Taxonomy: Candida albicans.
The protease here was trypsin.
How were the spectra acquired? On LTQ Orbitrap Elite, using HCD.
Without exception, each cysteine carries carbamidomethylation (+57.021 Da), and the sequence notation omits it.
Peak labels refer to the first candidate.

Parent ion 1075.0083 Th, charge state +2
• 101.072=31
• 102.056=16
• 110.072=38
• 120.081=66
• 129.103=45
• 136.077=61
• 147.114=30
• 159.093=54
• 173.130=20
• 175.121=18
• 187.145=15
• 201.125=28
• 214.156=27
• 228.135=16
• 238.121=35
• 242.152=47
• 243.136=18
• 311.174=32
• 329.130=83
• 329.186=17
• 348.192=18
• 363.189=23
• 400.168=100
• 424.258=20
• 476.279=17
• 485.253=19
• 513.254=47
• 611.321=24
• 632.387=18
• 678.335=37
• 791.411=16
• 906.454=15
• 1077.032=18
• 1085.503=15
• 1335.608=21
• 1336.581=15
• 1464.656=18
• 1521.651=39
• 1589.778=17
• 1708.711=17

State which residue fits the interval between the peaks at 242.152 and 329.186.
A residue mass of 87.032, that of serine (S), matches the observed gap of 87.034.

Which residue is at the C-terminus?
Residue: lysine (K).

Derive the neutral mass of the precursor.
From (m/z − 1.00728) × 2 we get 2148.002 Da.

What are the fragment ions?
- y1+ +K, 147.114
- y3+ +TD, 363.189
- y4+ +I, 476.279
- y6+ +SD, 678.335
- y7+ +I, 791.411
- y8+ +D, 906.454
- y12+, 1335.608
- y13+ +E, 1464.656
- y14+ +G, 1521.651
- b2+ +QL, 242.152
- b3+ +S, 329.186
- y1-H2O+, 129.103
- b3-H2O+, 311.174
- b4-H2O+, 424.258
- b5-NH3+, 611.321
- a1+, 101.072
- a2+, 214.156
- immonium E, 102.056
- immonium W, 159.093

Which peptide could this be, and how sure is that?
* QLSLWGEANEDDISDITDK, very high, 99%

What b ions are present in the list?
b2 and b3.

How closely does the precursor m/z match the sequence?
From the calculated m/z, 1075.0002, an error of +7.5 ppm follows.